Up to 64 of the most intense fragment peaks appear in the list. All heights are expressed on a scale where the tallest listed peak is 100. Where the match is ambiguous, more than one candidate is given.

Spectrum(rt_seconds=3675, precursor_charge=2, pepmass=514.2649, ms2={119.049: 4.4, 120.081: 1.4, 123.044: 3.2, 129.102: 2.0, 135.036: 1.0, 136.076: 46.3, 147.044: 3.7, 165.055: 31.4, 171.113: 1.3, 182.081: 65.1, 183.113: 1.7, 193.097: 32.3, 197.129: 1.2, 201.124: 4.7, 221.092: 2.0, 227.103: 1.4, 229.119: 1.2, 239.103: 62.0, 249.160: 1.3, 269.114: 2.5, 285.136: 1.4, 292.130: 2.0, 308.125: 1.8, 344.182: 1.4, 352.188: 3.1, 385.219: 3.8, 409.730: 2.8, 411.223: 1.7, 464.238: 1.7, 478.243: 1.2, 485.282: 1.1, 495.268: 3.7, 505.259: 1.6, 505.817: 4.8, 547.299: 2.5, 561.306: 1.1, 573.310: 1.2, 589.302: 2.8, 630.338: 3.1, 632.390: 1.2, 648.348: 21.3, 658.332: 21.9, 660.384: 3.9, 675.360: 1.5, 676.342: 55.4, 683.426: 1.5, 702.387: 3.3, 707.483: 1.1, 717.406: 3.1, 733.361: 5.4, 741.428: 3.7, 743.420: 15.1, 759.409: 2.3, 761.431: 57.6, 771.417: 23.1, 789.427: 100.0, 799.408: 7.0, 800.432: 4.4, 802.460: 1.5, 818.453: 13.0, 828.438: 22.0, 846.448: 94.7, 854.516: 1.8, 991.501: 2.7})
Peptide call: EVRAGYLGY
Probability correct: 98%
Formula: C47H70N12O14
Theoretical neutral mass: 1026.5134 Da
Error: +1.8 ppm
Matched intensity: 78%
Cleavages seen: 5 of 8
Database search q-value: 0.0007
Order not fixed by the main ion series: E1-V2, A4-Y6
Fragment annotation: 136.076 immonium Y; 171.113 int. LG; 182.081 y1+; 201.124 a2+; 221.092 y2-H2O+; 229.119 b2+; 239.103 y2+; 292.130 int. AGY; 352.188 y3+; 385.219 b3+; 495.268 b5-H2O+; 505.259 precursor-H2O++; 648.348 a6+; 658.332 b6-H2O+; 676.342 b6+; 761.431 a7+; 771.417 b7-H2O+; 789.427 b7+; 799.408 y7+; 818.453 a8+; 828.438 b8-H2O+; 846.448 b8+

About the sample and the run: Sample species: Homo sapiens. Sample details: material: primary tumor tissue (colon); clinical group: colorectal adenocarcinoma; extract: HLA class I peptides (W6/32 immunoprecipitation). Protease treatment was omitted before the peptides were measured. What were the spectra measured on? Orbitrap Ascend.